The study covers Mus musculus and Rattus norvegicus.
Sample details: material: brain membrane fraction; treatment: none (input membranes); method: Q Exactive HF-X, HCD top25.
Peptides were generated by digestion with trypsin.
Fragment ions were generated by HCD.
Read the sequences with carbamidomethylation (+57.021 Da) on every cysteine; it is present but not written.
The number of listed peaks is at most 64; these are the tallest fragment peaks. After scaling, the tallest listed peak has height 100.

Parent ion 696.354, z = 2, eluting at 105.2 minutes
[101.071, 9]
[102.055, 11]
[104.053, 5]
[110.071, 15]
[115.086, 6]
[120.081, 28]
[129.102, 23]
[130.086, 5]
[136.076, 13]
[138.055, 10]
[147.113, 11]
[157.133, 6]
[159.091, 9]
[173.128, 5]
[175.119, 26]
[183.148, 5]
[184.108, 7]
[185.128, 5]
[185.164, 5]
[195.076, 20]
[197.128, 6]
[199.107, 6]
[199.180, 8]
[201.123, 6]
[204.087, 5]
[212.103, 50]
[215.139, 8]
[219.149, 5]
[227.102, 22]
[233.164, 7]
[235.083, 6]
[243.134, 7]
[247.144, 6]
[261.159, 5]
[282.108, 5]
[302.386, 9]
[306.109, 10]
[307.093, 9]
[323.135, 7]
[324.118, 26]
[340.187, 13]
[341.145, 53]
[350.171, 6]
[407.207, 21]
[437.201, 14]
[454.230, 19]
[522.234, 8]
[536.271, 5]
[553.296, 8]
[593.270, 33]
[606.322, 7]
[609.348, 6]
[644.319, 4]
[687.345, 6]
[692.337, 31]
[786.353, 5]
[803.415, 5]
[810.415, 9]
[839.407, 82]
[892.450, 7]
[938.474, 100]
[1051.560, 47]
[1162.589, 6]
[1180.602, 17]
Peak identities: 938.474 y8 | 839.407 y7 | 341.145 b3 | 212.103 b2 | 1051.560 y9 | 593.270 y5 | 692.337 y6 | 120.081 immonium F | 175.119 y1 | 324.118 b3-NH3 | 227.102 int PE | 407.207 y3 | 195.076 b2-NH3 | 454.230 b4 | 1180.602 y10 | 437.201 b4-NH3 | 340.187 int PEI | 102.055 immonium E | 522.234 y4 | 553.296 b5 | 215.139 int EI-CO | 323.135 b3-H2O | 184.108 a2 | 243.134 int EI | 687.345 prec-H2O++ | 247.144 int VF | 199.107 int PE-CO | 1162.589 y10-H2O | 219.149 int VF-CO | 104.053 immonium M | 536.271 b5-NH3
Candidates, best first:
- NPEIVFVADMTR, probability 0.99
PTMs: none | Molecular formula: C61H98N16O19S | Intensity explained: 74% | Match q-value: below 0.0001 | Order not fixed by the main ion series: N1-P2, M10-T11